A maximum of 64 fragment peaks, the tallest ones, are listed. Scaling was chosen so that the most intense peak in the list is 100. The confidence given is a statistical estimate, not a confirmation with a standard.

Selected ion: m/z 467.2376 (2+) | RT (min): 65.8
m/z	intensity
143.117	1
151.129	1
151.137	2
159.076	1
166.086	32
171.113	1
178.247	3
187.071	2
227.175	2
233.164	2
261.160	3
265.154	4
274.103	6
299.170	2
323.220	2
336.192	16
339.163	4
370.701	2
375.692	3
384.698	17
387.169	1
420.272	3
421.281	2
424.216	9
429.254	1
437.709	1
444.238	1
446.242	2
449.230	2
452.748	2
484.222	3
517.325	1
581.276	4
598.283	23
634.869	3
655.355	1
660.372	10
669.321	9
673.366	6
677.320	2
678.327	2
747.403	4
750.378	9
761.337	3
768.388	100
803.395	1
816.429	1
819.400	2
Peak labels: b8 768.388 | y1 166.086 | b6 598.283 | y3 336.192 | y6 660.372 | b8-H2O 750.378 | b7 669.321 | b3 274.103 | y2 265.154 | y7 747.403 | int. VQA 299.170 | b2 187.071 | y4-H2O 446.242 | a2 159.076 | int. AV 171.113 | int. AV-CO 143.117
Candidates:
* DASPVQAVF	almost certain, 99%
Elemental formula: C42H64N10O14 | Theoretical neutral mass: 932.4603 Da | Mass error: +0.3 ppm | Intensity explained: 71% | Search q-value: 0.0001 | Organism: Homo sapiens | Precursor neutral mass: 932.461 Da | Order not fixed by the main ion series: D1-A2, P4-Q6

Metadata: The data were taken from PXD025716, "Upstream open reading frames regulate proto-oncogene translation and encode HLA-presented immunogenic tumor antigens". The sample was obtained from Homo sapiens. Conditions of this sample: material: CD34-enriched hematopoietic progenitor cells from mobilized blood; clinical group: benign (no hematological malignancy); extract: HLA class I peptides (W6/32 immunoaffinity); method: nano-LC-MS/MS, Orbitrap Fusion Lumos, CID, positive. No protease step here; the peptides were measured undigested. The technique used to fragment the peptides was CID.